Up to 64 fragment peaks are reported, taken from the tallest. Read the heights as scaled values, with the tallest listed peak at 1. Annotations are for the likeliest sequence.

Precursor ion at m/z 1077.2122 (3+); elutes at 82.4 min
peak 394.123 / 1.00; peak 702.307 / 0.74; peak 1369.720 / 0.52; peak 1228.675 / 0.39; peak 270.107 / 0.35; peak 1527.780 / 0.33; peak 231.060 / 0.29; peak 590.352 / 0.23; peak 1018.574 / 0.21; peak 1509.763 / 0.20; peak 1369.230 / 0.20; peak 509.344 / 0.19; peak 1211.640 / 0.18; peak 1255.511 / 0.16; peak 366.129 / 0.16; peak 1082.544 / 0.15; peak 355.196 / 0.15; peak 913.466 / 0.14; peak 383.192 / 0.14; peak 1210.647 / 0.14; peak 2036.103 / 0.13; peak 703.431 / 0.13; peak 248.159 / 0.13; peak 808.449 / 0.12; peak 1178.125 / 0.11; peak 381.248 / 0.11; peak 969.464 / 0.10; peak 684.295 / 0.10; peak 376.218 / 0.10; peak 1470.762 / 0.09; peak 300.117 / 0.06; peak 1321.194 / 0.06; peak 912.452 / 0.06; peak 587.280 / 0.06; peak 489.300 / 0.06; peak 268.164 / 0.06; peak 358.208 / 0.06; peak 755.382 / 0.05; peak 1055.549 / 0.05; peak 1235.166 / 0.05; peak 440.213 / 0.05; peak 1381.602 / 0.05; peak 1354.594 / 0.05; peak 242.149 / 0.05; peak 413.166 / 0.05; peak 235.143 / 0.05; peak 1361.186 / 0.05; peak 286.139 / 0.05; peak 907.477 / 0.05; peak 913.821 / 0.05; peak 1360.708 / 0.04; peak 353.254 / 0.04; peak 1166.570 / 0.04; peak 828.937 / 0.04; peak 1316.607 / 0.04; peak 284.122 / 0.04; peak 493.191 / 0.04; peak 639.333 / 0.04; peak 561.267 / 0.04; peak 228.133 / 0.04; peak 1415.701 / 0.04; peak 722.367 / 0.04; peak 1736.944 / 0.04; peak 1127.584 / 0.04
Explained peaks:
* 231.060 = b2
* 242.149 = int LQ
* 248.159 = y2
* 268.164 = int PLG
* 270.107 = int PGD
* 286.139 = int GDL
* 300.117 = int PSD
* 358.208 = y3-H2O
* 366.129 = a3
* 376.218 = y3
* 381.248 = int PLGL
* 383.192 = int PGDL
* 394.123 = b3
* 413.166 = int PEE(+57.02)
* 440.213 = int PGDLG
* 489.300 = y4
* 493.191 = b4
* 509.344 = int PLGLK
* 587.280 = int PGDLGF
* 590.352 = y5
* 639.333 = int PEE(+57.02)LI
* 703.431 = y6
* 755.382 = y13-H2O²⁺
* 1018.574 = y18²⁺
* 1178.125 = y21²⁺
* 1210.647 = y10-H2O
* 1211.640 = y10-NH3
* 1228.675 = y10
* 1360.708 = y25-NH3²⁺
* 1369.230 = y25²⁺
* 1369.720 = y25²⁺ isotope
* 1509.763 = y13-H2O
* 1527.780 = y13
* 2036.103 = y18
Putative IDs: {"DDYVPGDLGFDPLGLKPSDPEE(+57.02)LITLQTK": 0.20, "DDYVPGDLGFDPLGLKPSDPE(+57.02)ELITLQTK": 0.20}
Positional isomers that this scan does not fully resolve.

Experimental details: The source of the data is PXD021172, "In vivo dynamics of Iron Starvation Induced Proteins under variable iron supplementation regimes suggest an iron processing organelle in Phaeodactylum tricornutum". organism=Phaeodactylum tricornutum. The sample: material: cells. The digesting enzyme was trypsin. The instrument in this experiment was Q Exactive Plus.